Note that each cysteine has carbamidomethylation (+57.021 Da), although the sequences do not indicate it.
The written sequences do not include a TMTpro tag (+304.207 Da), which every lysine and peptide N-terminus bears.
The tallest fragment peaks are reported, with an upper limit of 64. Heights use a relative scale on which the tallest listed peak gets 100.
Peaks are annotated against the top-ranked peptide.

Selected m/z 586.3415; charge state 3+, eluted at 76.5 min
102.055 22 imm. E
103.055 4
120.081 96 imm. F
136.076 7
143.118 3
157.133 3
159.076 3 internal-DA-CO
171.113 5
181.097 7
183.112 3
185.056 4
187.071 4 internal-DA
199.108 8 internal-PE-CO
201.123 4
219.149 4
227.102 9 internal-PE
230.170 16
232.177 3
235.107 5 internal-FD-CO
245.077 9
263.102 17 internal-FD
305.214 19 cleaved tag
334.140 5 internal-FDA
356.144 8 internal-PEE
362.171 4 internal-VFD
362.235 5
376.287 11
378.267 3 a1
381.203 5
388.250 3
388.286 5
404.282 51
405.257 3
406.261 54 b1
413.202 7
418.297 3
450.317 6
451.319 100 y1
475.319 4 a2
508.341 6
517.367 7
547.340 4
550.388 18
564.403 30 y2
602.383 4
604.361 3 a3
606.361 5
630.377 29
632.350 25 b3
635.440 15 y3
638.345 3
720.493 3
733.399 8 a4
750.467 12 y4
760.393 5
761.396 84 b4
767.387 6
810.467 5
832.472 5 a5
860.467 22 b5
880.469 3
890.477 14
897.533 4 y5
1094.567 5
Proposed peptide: TPEEVFDALK - fairly high, 90%
Mods: only the fixed ones | Backbone bonds with an ion: 8 of 9 | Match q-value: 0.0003 | Measured neutral mass: 1756.003 Da

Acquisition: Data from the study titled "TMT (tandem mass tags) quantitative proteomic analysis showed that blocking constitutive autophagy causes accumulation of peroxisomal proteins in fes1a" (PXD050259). In terms of species, the sample is from Arabidopsis thaliana. The study asks how autophagy contributes to acquired thermotolerance in Arabidopsis lacking the HSP70 co-chaperone FES1a. atg7 and atg7 fes1a seedlings were heat-acclimated, exposed to lethal heat stress and allowed to recover for 24 h, with unstressed seedlings as controls, in three biological replicates. Proteomes were compared by TMT quantitative proteomics. The digestion used trypsin. Which instrument and fragmentation? Q Exactive HF and HCD.